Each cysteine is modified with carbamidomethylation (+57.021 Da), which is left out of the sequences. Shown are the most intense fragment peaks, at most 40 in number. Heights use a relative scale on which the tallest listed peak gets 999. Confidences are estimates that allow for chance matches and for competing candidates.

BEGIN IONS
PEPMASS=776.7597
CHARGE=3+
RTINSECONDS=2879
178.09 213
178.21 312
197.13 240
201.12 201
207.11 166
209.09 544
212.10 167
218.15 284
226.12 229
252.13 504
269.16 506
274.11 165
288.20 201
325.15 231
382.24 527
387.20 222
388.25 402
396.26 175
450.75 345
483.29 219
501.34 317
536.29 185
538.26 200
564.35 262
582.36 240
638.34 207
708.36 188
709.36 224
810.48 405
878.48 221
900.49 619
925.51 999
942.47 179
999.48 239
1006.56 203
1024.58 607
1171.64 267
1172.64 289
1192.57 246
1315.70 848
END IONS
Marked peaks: 218.15: y2; 388.25: y4; 501.34: y5; 810.48: y8; 925.51: y9; 1024.58: y10; 1171.64: y11; 1315.70: y13; 269.16: b2; 382.24: b3; 483.29: b4; 582.36: b5; 900.49: b8; 450.75: b8^2; 201.12: y2-NH3; 1006.56: y10-H2O; 252.13: b2-NH3; 564.35: b5-H2O; 1172.64: y11 iso1
Leading candidate: [Delta:H(2)C(2)]-NKITVFNGLGSFVDATHIAVAK, probable
Modified residues: an acetaldehyde adduct on the N-terminus | Bonds covered: 13 of 21 | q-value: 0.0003 | Order not fixed by the main ion series: N1-K2, F6-G8, G10-S11, A15-H17, A19-V20, A21-K22

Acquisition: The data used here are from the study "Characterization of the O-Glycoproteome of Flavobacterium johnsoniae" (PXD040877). The sample derives from Flavobacterium johnsoniae UW101. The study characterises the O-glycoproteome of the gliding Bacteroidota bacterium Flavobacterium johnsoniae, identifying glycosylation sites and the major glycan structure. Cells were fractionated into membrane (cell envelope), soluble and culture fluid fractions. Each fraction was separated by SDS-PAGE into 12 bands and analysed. Protease used: trypsin. Data were collected on Orbitrap Fusion Lumos.